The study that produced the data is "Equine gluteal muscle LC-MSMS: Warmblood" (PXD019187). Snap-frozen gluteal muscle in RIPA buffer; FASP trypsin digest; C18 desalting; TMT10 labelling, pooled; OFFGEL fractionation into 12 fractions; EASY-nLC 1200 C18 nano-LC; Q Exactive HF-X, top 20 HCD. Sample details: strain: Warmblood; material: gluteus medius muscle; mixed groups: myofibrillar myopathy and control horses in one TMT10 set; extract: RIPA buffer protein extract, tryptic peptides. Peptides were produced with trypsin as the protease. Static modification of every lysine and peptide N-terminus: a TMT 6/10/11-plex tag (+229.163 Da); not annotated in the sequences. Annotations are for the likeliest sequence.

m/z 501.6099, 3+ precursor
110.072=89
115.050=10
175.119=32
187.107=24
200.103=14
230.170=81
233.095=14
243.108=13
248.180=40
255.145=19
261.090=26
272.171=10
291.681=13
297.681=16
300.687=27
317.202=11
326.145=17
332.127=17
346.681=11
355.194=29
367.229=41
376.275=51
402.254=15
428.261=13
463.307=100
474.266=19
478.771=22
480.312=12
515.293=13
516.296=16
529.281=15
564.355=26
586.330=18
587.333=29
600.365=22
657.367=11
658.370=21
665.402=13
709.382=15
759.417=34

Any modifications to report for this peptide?
No, none to report.

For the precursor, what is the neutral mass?
That works out to 1501.808 Da: (m/z − 1.00728) × 3.

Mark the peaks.
376.275 (y1 +K); 463.307 (y2 +S); 564.355 (y3 +T); 665.402 (y4 +T); 367.229 (b1 +H); 480.312 (b2 +L); 297.681 (b3^2+ +N); 709.382 (b4 +D); 355.194 (b4^2+); 346.681 (b4-NH3^2+); 110.072 (immonium H); 230.170 (whole tag)

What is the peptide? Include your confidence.
HLNDETTSK
Match probability: 99%